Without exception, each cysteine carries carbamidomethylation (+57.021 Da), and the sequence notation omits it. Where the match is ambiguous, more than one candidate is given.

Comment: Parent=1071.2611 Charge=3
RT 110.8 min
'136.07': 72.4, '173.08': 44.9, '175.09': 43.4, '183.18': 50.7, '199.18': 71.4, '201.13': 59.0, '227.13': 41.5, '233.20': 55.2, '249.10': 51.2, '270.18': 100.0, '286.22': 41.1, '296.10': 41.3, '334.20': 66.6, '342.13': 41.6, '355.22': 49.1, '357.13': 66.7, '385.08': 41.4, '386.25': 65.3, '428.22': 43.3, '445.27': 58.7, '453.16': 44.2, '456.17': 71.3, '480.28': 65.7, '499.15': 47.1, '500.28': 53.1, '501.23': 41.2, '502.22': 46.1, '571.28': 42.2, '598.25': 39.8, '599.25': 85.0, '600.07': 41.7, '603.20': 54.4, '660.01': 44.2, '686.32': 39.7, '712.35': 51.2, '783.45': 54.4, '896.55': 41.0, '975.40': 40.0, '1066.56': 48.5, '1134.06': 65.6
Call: LGVLDASECPPTFGVPHGLVVGLIAGGPGALLK - probable, 90%
Mods: only the fixed ones | Elemental formula: C147H239N37O41S | Calculated mass: 3210.7475 Da | Mass error: +4.3 ppm | Backbone bonds with an ion: 7 of 32 | Residues whose order the peaks leave open: L1-V3, L4-C9, P10-V21, G22-L23, P28-K33
Identified fragments:
'136.07': 72.4 = ?, '173.08': 44.9 = ?, '175.09': 43.4 = ?, '183.18': 50.7 = ?, '199.18': 71.4 = ?, '201.13': 59.0 = ?, '227.13': 41.5 = ?, '233.20': 55.2 = ?, '249.10': 51.2 = ?, '270.18': 100.0 = b3, '286.22': 41.1 = ?, '296.10': 41.3 = ?, '334.20': 66.6 = ?, '342.13': 41.6 = ?, '355.22': 49.1 = ?, '357.13': 66.7 = ?, '385.08': 41.4 = ?, '386.25': 65.3 = ?, '428.22': 43.3 = ?, '445.27': 58.7 = ?, '453.16': 44.2 = ?, '456.17': 71.3 = ?, '480.28': 65.7 = ?, '499.15': 47.1 = ?, '500.28': 53.1 = ?, '501.23': 41.2 = ?, '502.22': 46.1 = ?, '571.28': 42.2 = ?, '598.25': 39.8 = y6, '599.25': 85.0 = ?, '600.07': 41.7 = ?, '603.20': 54.4 = ?, '660.01': 44.2 = ?, '686.32': 39.7 = ?, '712.35': 51.2 = y8, '783.45': 54.4 = y9, '896.55': 41.0 = y10, '975.40': 40.0 = ?, '1066.56': 48.5 = y12, '1134.06': 65.6 = y24++

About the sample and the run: Sample species: Salmonella phage SPN3US. Sample details: material: cells; medium: M9CA medium with glucose. Digestion: trypsin. Data were collected on Orbitrap Fusion Lumos. Fragment m/z values are accurate only to about 0.5.